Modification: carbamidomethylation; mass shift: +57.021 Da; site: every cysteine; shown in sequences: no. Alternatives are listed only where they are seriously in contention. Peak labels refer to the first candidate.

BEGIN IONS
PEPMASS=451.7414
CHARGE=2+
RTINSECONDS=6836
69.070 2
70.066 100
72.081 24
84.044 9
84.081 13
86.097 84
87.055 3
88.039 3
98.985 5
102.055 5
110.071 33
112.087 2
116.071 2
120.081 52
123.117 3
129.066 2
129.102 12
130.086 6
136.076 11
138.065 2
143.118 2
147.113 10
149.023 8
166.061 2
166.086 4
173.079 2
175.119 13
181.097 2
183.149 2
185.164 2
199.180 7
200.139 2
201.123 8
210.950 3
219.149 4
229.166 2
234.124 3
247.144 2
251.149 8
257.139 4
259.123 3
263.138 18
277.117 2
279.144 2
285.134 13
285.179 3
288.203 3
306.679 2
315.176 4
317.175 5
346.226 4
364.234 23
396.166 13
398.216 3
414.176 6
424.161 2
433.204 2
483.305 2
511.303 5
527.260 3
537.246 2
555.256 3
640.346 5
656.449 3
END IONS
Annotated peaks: y1 +F at 166.086, y2 +P at 263.138, b3 +LIH at 364.234, b4 +F at 511.303, b5 +E at 640.346, b3-H2O at 346.226, a2 at 199.180, a4 at 483.305, IH internal at 251.149, HF-CO internal at 257.139, FE internal at 277.117, HF internal at 285.134, HFE-H2O internal at 396.166, IHF internal at 398.216, HFE internal at 414.176, IHFE internal at 527.260, immonium P at 70.066, immonium E-H2O at 84.044, immonium L/I at 86.097, immonium E at 102.055, immonium H at 110.071, immonium F at 120.081
Leading candidate: LIHFEPF [probable]
PTMs: none; Precursor mass error: -1.7 ppm; Intensity explained: 68%; Bonds covered: 4 of 6; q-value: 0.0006; Protein: Carboxypeptidase (A0A3Q0KRT3); Neutral mass: 901.468 Da; Order not fixed by the main ion series: L1-H3

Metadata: Organism: Schistosoma mansoni. Proteolytic enzyme: trypsin.